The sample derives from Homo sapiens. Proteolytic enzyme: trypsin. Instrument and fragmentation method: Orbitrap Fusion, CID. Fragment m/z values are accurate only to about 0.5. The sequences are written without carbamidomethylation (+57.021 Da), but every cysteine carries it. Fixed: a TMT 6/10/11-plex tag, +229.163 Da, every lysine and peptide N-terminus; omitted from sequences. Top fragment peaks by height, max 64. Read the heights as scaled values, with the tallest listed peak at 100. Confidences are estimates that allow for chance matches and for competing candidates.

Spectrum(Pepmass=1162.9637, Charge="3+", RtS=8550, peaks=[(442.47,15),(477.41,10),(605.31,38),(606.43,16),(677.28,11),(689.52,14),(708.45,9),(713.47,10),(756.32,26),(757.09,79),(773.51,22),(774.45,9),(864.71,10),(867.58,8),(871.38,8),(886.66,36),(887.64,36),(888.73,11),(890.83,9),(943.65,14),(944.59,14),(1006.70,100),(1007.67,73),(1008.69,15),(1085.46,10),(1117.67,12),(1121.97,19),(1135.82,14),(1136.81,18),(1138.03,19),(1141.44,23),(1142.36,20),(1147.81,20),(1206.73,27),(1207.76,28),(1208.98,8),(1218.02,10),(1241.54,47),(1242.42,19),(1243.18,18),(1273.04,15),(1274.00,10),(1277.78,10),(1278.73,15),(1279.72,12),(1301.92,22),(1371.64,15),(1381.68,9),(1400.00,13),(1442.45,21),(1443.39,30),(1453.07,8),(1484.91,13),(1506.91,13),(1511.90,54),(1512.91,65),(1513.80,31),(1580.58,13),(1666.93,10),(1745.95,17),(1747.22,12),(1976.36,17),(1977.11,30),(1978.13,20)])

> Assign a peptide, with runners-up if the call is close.
- VLYPALGPDGSALFDMVPHAAEPGYLVTK (almost certain)

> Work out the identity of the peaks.
442.47,b2
477.41,y2
605.31,b3
606.43,b3 M+1
689.52,y4
773.51,b5
774.45,b5 M+1
864.71,b15-H2O++
871.38,y14++
886.66,b6
943.65,b7
1006.70,y7
1007.67,y7 M+1
1117.67,y8-H2O
1135.82,y8
1138.03,y19++
1141.44,b20++
1206.73,y9
1241.54,b22++
1273.04,y22++
1277.78,y10
1400.00,b25++
1511.90,y12
1745.95,b15

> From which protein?
Protocadherin gamma-B4 (PCDHGB4, Q9UN71), residues 560 to 588.